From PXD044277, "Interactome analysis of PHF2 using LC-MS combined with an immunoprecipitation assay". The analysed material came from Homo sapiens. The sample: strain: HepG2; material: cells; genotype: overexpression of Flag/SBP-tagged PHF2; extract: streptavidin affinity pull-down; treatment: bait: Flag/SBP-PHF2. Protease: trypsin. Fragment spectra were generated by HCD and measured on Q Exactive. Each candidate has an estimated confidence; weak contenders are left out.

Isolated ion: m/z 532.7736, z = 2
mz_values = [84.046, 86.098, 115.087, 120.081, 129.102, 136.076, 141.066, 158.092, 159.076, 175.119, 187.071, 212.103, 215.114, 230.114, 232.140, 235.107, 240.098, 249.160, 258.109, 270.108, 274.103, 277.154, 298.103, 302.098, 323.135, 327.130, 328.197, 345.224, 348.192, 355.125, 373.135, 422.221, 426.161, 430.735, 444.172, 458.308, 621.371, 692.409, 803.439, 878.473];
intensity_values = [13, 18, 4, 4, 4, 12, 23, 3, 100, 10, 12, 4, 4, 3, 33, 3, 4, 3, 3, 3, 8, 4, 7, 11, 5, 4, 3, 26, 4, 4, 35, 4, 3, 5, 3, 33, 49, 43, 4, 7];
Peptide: ADE[+57.0215]AYLIGR
Chance of being right: 0.85
Also possible: anything else, probability 0.15
Modifications: carbamidomethylation on E3
Molecular formula: C46H73N13O16
Calculated mass: 1063.5298 Da
Mass error: +2.6 ppm
Bonds covered: 7 of 8
Protein match: Pyruvate carboxylase, mitochondrial (PC, P11498)
Residues: 80-88
Protein's organism: Homo sapiens
Residues whose order the peaks leave open: A1-D2
Interpreted peaks: Imm-L/I at 86.098, Imm-Y at 136.076, y1-NH3+ at 158.092, a2+ at 159.076, y1+ at 175.119, b2+ at 187.071, y2-NH3+ at 215.114, int(E[+57.0215]A-CO) at 230.114, y2+ at 232.140, int(AY) at 235.107, int(E[+57.0215]A-H2O) at 240.098, int(YL-CO) at 249.160, int(E[+57.0215]A) at 258.109, int(DE[+57.0215]-CO) at 274.103, int(YL) at 277.154, int(DE[+57.0215]) at 302.098, y3-NH3+ at 328.197, y3+ at 345.224, int(AYL) at 348.192, b3-H2O+ at 355.125, b3+ at 373.135, b4-H2O+ at 426.161, y7-H2O++ at 430.735, b4+ at 444.172, y4+ at 458.308, y5+ at 621.371, y6+ at 692.409, y7+ at 878.473